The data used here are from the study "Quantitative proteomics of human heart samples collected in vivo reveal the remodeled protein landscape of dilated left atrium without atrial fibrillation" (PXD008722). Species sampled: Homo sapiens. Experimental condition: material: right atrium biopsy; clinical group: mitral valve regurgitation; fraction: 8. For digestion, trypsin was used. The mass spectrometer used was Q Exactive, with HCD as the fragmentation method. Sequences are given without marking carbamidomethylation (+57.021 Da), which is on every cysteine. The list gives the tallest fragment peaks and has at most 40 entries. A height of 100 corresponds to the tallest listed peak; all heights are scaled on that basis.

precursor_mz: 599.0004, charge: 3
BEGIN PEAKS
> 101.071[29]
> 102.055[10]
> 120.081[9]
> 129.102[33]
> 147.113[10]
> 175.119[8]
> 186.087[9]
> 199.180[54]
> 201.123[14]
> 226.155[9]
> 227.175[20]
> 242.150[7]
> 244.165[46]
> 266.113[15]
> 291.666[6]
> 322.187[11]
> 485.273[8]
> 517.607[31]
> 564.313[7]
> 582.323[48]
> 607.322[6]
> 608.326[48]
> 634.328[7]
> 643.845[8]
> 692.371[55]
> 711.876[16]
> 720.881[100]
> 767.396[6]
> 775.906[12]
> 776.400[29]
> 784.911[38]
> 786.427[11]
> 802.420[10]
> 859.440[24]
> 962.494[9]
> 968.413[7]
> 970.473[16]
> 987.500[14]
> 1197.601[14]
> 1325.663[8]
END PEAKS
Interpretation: LLQGPAPRPPGEPPGSPK (very high)
Monoisotopic mass: 1793.9788 Da
Precursor error: +0.3 ppm
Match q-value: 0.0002
Protein match: PGC-1 and ERR-induced regulator in muscle protein 1 (PERM1, Q5SV97)
Order taken from the database: P7-R8, P9-E12, P14-S16
Assignments:
BEGIN PEAKS
> 101.071[29] (imm Q)
> 102.055[10] (imm E)
> 120.081[9] (unassigned)
> 129.102[33] (y1-18)
> 147.113[10] (y1)
> 175.119[8] (unassigned)
> 186.087[9] (internal QG)
> 199.180[54] (a2)
> 201.123[14] (unassigned)
> 226.155[9] (y2-18)
> 227.175[20] (b2)
> 242.150[7] (internal LQ)
> 244.165[46] (y2)
> 266.113[15] (unassigned)
> 291.666[6] (y6^2+)
> 322.187[11] (unassigned)
> 485.273[8] (y5)
> 517.607[31] (unassigned)
> 564.313[7] (y6-18)
> 582.323[48] (y6)
> 607.322[6] (unassigned)
> 608.326[48] (y12^2+)
> 634.328[7] (internal PRPPGE)
> 643.845[8] (y13^2+)
> 692.371[55] (y14^2+)
> 711.876[16] (y15-18^2+)
> 720.881[100] (y15^2+)
> 767.396[6] (unassigned)
> 775.906[12] (y16-18^2+)
> 776.400[29] (y16-17^2+)
> 784.911[38] (y16^2+)
> 786.427[11] (unassigned)
> 802.420[10] (unassigned)
> 859.440[24] (unassigned)
> 962.494[9] (y10)
> 968.413[7] (unassigned)
> 970.473[16] (unassigned)
> 987.500[14] (unassigned)
> 1197.601[14] (unassigned)
> 1325.663[8] (unassigned)
END PEAKS